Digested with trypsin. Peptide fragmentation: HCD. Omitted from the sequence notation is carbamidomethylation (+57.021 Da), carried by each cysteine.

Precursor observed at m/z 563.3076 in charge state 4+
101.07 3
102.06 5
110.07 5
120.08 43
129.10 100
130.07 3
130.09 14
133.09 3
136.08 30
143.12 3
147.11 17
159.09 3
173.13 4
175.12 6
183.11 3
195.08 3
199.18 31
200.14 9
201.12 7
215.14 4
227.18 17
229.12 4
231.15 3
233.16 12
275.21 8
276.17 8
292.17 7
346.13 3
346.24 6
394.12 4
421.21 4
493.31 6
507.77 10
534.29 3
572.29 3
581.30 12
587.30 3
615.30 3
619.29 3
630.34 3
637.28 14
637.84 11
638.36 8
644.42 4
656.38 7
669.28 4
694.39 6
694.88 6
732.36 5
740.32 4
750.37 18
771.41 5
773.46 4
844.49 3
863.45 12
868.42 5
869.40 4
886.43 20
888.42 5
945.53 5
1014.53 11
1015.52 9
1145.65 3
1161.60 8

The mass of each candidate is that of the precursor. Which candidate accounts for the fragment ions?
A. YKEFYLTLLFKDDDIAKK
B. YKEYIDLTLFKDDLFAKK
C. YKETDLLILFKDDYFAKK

Option C. Matches (b and y ions) = 5 for A, 6 for B and 18 for C.

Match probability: 99%
Matched peaks:
mz,ion
147.11,y1
275.21,y2
346.24,y3
493.31,y4
656.38,y5
771.41,y6
886.43,y7
1014.53,y8
507.77,y8++
1161.60,y9
581.30,y9++
637.84,y10++
694.39,y11++
292.17,b2
421.21,b3
637.28,b5
750.37,b6
863.45,b7
129.10,y1-H2O
130.09,y1-NH3
868.42,y7-H2O
869.40,y7-NH3
572.29,y9-H2O++
732.36,b6-H2O
199.18,int LL-CO
200.14,int AK
201.12,int DL-CO
227.18,int LL
229.12,int DL
276.17,int FK
346.13,int ETD
394.12,int DDY
102.06,Imm-E
120.08,Imm-F
136.08,Imm-Y
694.88,y11++ iso1